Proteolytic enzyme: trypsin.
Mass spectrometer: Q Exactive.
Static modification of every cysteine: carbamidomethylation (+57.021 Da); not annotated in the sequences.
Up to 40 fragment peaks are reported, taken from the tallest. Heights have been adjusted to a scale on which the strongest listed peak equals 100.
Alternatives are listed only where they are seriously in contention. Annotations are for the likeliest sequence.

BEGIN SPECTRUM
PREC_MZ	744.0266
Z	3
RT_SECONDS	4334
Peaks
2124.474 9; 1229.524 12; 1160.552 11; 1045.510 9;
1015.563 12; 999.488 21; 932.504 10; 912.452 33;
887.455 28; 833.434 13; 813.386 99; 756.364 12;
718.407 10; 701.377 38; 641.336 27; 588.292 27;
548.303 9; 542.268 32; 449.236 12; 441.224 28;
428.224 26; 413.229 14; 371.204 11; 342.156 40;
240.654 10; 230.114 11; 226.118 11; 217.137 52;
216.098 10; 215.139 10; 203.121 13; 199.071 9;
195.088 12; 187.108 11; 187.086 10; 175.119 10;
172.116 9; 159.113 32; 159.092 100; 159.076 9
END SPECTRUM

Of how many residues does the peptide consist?
Length: 21 residues.

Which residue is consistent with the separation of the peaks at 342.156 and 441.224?
Peak-to-peak difference 99.068; matches valine (V), residue mass 99.068.

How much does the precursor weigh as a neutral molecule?
(m/z − 1.00728) × 3 = 2229.058 Da.

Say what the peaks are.
159.09 [imm(W)], 813.39 [y8], 342.16 [b3], 701.38 [b6], 912.45 [y9], 159.11 [internal SV-CO], 542.27 [y5], 887.46 [b7], 441.22 [b4], 588.29 [b5], 641.34 [y6], 428.22 [y4], 999.49 [y10], 413.23 [a4], 756.36 [y7], 195.09 [internal GH], 230.11 [internal TGA], 187.11 [internal SV], 1160.55 [b10], 371.20 [y3], 187.09 [b2-H2O], 216.10 [internal GAS], 159.08 [internal TG]

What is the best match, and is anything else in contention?
FGHVFLWDTGASVGDVNGHSK, 0.99